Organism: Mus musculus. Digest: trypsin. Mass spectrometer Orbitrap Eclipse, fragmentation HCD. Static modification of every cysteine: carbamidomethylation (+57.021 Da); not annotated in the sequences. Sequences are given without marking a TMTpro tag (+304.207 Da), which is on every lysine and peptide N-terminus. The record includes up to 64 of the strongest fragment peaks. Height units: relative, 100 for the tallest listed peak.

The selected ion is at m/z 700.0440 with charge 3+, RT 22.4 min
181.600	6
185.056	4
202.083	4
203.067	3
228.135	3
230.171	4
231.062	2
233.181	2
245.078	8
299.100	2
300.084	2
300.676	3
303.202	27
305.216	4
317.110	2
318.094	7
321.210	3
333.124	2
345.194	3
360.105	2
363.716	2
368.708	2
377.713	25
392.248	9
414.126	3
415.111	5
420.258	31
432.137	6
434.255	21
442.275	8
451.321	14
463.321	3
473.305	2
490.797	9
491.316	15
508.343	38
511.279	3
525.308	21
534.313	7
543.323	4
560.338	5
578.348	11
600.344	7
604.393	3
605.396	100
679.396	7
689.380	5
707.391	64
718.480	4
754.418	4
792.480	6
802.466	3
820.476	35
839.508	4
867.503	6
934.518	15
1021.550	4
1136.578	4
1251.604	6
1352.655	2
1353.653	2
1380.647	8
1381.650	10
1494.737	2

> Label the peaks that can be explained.
451.321: y1; 508.343: y2; 605.396: y3; 303.202: y3++; 718.480: y4; 392.248: b1; 491.316: b2; 578.348: b3; 707.391: b4; 820.476: b5; 934.518: b6; 1021.550: b7; 1136.578: b8; 1251.604: b9; 1380.647: b10; 473.305: b2-H2O; 560.338: b3-H2O; 689.380: b4-H2O; 802.466: b5-H2O; 463.321: a2; 679.396: a4; 792.480: a5; 1352.655: a10; 185.056: int SD-H2O; 202.083: int NS; 203.067: int SD; 228.135: int IN; 231.062: int DD; 245.078: int DE; 299.100: int NSD-H2O; 300.084: int SDD-H2O; 317.110: int NSD; 318.094: int SDD; 360.105: int DDE; 432.137: int NSDD; 305.216: cleaved tag; 1353.653: a10 isotope; 1381.650: b10 isotope

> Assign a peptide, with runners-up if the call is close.
SVSEINSDDELPGK, 0.99